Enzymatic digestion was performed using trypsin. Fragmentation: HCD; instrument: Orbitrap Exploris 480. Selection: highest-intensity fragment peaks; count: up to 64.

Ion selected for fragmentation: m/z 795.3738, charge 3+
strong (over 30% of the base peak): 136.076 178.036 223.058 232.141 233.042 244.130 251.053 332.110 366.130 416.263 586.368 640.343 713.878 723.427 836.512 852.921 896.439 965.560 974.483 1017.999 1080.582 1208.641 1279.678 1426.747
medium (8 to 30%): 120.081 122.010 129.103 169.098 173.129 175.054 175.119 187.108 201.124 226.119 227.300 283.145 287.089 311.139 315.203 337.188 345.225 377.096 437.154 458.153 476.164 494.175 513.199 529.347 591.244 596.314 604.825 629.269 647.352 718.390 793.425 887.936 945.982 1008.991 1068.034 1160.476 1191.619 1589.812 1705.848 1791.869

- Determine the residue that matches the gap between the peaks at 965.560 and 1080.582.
  The observed gap, 115.022, agrees with the residue mass of aspartate (D), 115.027.

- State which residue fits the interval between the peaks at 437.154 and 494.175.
  The step is 57.021; glycine (G) has residue mass 57.021 and matches it.

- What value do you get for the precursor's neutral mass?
  2383.100 Da, the result of (m/z minus 1.00728) times 3.

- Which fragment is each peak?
  y1 +R at 175.119, y2 +G at 232.141, y3 +I at 345.225, y4 +A at 416.263, y5 +L at 529.347, y6 +G at 586.368, y7 +H at 723.427, y8 +L at 836.512, y9 +E at 965.560, y10 +D at 1080.582, y11 +Q at 1208.641, y11++ at 604.825, y12 +A at 1279.678, y12++ at 640.343, y13 +F at 1426.747, y13++ at 713.878, y14 +Y at 1589.812, y15++ +D at 852.921, y16 +S at 1791.869, y16++ at 896.439, y17++ +V at 945.982, y18++ +G at 974.483, y19++ +S at 1017.999, b2 +C(+45.99)T at 251.053, b4 +VS at 437.154, b5 +G at 494.175, y11-NH3 at 1191.619, y11-NH3++ at 596.314, y19-H2O++ at 1008.991, b2-H2O at 233.042, b3-H2O at 332.110, b5-H2O at 476.164, a1 at 122.010, a2 at 223.058, int(VS-H2O) at 169.098, int(TV-CO) at 173.129, int(VS) at 187.108, int(TV) at 201.124, int(VSG-H2O) at 226.119, int(VSG) at 244.130, int(YF-CO) at 283.145, int(YF) at 311.139, int(SDY) at 366.130, int(SDYF) at 513.199, imm(F) at 120.081, imm(Y) at 136.076

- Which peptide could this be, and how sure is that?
  C(+45.99)TVSGVSDYFAQDELHGLAIGR
Confidence: confident, 99%